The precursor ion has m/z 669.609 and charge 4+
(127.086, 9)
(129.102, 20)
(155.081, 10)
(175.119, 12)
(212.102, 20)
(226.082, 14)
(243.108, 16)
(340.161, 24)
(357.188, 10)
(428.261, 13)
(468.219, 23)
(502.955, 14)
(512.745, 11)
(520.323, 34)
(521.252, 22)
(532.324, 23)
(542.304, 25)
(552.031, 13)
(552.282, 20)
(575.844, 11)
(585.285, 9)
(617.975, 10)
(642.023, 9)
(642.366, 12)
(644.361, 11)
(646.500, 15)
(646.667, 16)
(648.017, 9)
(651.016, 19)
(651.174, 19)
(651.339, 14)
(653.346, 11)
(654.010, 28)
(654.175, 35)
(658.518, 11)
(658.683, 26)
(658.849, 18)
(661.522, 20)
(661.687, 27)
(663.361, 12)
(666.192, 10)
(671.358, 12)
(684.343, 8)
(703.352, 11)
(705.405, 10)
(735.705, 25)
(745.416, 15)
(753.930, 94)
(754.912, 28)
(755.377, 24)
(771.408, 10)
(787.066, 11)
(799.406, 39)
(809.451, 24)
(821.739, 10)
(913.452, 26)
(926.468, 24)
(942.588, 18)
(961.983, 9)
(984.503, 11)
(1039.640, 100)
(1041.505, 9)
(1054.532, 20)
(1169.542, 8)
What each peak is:
127.086 b2-NH3++
155.081 int(PG)
175.119 y1
212.102 int(PN)
243.108 int(NQ)
340.161 int(QPN)
428.261 b4
468.219 int(NQQP)
502.955 y13+++
512.745 b9-NH3++
520.323 y9++
521.252 b9++
532.324 y4
542.304 b5
575.844 y10-NH3++
585.285 b10++
705.405 y12++
745.416 y13-NH3++
753.930 y13++
771.408 a7
799.406 b7
809.451 y14-NH3++
913.452 b8
942.588 y8
1039.640 y9
1041.505 b9
Proposed peptide: RLGTNQENQQPNQQPPGKKPFLR, very high, 99%
Theoretical neutral mass: 2674.4052 Da
Bond coverage: 11 of 22
Protein: Kinesin-like protein KIF20A (KIF20A, O95235)
Measured neutral mass: 2674.407 Da

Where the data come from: Source organism: Homo sapiens. The sample: strain: HEK-293T; material: nuclear extract; extract: mNeonGreen-Trap immunoprecipitation. The protease here was trypsin. Measured on Orbitrap Exploris 480 (HCD).